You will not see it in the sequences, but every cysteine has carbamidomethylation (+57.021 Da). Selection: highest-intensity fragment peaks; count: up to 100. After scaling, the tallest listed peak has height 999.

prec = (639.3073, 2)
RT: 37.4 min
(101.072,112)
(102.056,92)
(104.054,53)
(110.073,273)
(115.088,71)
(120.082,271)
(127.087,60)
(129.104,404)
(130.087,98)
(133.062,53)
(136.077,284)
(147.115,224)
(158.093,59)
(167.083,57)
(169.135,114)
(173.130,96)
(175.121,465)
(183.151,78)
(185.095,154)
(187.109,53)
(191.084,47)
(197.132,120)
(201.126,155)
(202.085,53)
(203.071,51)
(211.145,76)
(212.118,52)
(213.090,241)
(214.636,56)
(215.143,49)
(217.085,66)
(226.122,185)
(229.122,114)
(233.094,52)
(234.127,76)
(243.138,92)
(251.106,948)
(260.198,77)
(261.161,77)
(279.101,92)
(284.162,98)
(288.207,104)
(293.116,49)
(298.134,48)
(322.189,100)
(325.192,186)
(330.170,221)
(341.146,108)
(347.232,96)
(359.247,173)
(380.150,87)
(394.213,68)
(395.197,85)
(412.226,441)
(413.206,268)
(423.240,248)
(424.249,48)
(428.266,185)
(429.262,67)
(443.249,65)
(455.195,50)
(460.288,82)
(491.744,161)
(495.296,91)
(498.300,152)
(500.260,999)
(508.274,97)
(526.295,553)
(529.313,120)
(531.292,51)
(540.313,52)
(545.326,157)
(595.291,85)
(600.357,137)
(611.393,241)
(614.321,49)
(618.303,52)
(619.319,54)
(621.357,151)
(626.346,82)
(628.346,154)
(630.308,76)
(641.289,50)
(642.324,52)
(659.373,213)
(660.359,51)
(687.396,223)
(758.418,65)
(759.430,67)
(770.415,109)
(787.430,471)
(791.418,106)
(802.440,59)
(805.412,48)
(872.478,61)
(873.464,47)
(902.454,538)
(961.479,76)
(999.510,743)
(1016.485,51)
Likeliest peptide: DYPDQNWAIR (near certain)
Modifications: none | Formula: C57H80N16O18 | Mass error: +12.8 ppm | Intensity explained: 37% | Protein match: Insulin-like growth factor 2 mRNA-binding protein 2 (IGF2BP2, Q9Y6M1) | Residues: 44-53 | Species: Homo sapiens | Precursor neutral mass: 1276.600 Da
Ions assigned:
mz,ion
101.07,immonium Q
136.08,immonium Y
158.09,y1-NH3+
175.12,y1+
251.11,a2+
279.10,b2+
288.21,y2+
359.25,y3+
455.20,internal PDQN
491.74,y8-NH3++
500.26,y8++
545.33,y4+
659.37,y5+
787.43,y6+
902.45,y7+
999.51,y8+

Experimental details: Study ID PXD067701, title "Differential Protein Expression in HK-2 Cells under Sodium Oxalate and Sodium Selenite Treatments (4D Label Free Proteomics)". Material from Homo sapiens was analysed. Experimental condition: strain: HK-2; material: cells; treatment: sodium oxalate. The proteins underwent trypsin digestion. The fragmentation method was HCD, and the measurements were made on Q Exactive.